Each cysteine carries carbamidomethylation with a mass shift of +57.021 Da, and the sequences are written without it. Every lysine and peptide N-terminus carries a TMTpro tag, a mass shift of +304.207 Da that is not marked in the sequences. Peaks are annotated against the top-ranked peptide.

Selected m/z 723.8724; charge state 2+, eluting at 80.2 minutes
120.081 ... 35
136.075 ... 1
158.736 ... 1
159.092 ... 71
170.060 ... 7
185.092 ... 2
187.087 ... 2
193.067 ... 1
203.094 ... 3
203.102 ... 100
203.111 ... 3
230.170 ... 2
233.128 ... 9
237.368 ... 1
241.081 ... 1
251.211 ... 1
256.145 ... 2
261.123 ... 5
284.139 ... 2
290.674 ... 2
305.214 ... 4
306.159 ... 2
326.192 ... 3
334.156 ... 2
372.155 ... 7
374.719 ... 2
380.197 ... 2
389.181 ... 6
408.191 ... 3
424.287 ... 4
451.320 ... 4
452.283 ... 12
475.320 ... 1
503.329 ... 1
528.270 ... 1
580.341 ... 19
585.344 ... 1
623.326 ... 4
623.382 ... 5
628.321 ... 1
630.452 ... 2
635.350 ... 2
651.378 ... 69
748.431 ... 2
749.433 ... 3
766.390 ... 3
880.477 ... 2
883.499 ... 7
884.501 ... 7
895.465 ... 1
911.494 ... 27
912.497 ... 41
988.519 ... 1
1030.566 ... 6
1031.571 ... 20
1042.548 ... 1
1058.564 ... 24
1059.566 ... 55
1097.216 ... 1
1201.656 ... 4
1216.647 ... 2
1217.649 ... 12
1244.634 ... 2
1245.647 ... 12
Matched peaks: y2 +PS (203.102), y3 +W (389.181), b1 +F (452.283), b2 +Q (580.341), b3 +A (651.378), b4 +P (748.431), b5 +Y (911.494), b6 +F (1058.564), b7 +W (1244.634), y2-H2O (185.092), a1 (424.287), a3 (623.382), a5 (883.499), a6 (1030.566), a7 (1216.647), int. PY-CO (233.128), int. WP-CO (256.145), int. PY (261.123), int. WP (284.139), int. FW-CO (306.159), int. FW (334.156), int. PYF (408.191), imm(F) (120.081), imm(Y) (136.075), imm(W) (159.092), tag ion (305.214), a5 isotope (884.501)
Leading candidate: FQAPYFWPS
Chance of being right: 99%
Lower-ranked matches: n/a
Mods: only the fixed ones | Elemental formula: C67[13C]7H96N12[15N]2O16 | Monoisotopic mass: 1445.7304 Da | Share of listed intensity explained: 67% | Protein: Regulator of G-protein signaling 6 (Rgs6, Q9Z2H2) | Protein positions: 113-121 | Observed mass: 1445.730 Da | Specificity: one end was not made by the enzyme | Order not fixed by the main ion series: P8-S9

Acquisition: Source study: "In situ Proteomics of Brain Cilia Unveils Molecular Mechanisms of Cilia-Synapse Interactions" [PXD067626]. Material from Mus musculus was analysed. Sample conditions: extract: streptavidin-enriched biotinylated proteins; fraction: fraction 10. The digesting enzyme was trypsin. Peptides were fragmented with HCD.